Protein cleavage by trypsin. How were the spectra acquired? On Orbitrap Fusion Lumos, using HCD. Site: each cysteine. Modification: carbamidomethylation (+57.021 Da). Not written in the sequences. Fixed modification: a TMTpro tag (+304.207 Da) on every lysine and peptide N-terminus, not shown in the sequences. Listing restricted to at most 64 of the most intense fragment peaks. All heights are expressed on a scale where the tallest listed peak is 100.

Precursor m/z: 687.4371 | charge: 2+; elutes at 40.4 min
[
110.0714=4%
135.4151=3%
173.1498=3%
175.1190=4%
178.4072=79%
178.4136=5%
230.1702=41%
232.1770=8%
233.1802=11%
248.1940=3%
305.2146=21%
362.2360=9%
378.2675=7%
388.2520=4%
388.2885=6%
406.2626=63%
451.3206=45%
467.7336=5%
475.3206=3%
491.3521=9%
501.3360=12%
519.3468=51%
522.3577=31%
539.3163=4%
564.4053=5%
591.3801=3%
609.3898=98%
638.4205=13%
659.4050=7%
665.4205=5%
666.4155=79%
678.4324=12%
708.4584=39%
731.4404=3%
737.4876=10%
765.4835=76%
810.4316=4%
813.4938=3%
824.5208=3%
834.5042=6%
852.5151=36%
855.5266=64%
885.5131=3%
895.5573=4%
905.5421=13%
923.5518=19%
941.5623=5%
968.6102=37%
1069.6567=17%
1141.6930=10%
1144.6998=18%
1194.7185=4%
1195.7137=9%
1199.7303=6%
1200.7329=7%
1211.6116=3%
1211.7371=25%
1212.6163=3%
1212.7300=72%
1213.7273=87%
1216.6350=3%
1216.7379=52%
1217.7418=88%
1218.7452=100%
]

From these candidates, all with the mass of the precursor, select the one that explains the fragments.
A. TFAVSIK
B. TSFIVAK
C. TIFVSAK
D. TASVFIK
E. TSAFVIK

Candidate C, TIFVSAK.

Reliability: very high, 99%
Labelled peaks: 305.2146 is tag ion, 378.2675 is a1, 406.2626 is b1, 451.3206 is y1, 491.3521 is a2, 501.3360 is b2-H2O, 519.3468 is b2, 522.3577 is y2, 591.3801 is y3-H2O, 609.3898 is y3, 638.4205 is a3, 666.4155 is b3, 678.4324 is prec-H2O++, 708.4584 is y4, 737.4876 is a4, 765.4835 is b4, 824.5208 is a5, 834.5042 is b5-H2O, 852.5151 is b5, 855.5266 is y5, 895.5573 is a6, 905.5421 is b6-H2O, 923.5518 is b6, 968.6102 is y6